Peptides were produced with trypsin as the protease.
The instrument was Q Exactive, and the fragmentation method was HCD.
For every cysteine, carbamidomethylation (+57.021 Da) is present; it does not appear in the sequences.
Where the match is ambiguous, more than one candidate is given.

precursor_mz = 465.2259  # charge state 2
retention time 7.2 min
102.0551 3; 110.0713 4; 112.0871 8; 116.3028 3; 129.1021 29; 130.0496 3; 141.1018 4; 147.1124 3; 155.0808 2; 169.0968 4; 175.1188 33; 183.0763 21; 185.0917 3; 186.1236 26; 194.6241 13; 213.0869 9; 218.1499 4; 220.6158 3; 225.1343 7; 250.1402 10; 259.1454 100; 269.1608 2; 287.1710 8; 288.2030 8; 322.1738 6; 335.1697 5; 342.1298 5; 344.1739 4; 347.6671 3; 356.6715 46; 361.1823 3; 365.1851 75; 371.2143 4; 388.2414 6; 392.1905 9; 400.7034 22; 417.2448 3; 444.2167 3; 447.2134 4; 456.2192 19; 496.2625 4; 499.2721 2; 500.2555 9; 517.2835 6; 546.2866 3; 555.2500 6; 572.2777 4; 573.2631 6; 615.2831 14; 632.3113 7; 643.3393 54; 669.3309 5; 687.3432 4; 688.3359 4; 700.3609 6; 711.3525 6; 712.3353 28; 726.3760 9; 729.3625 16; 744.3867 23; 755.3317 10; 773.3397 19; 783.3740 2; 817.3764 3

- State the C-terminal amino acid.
  R = arginine.

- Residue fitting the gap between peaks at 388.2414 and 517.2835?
  The residue matching the gap of 129.0421 is glutamate (E), residue mass 129.0426.

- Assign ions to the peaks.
  175.1188,y1
388.2414,y3
517.2835,y4
259.1454,y4++
632.3113,y5
729.3625,y6
365.1851,y6++
400.7034,y7++
130.0496,b1
755.3317,b7
371.2143,y3-NH3
499.2721,y4-H2O
500.2555,y4-NH3
250.1402,y4-H2O++
615.2831,y5-NH3
711.3525,y6-H2O
712.3353,y6-NH3
356.6715,y6-NH3++
783.3740,y7-NH3
392.1905,y7-NH3++
183.0763,b2-H2O
102.0551,a1
456.2192,prec-H2O++
141.1018,internal-AP-CO
169.0968,internal-AP
185.0917,internal-PD-CO
213.0869,internal-PD
342.1298,internal-PDE
555.2500,internal-PDEGR
112.0871,Imm-R-NH3

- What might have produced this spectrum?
  (+42.01)-SAPDEGRR
P(correct): 99%
Likely also present: GKTPEEIR [z=2] - b2 186.1236, b3 287.1710, y2 288.2030, y3 417.2448, y4 546.2866, y5 643.3393, y6 744.3867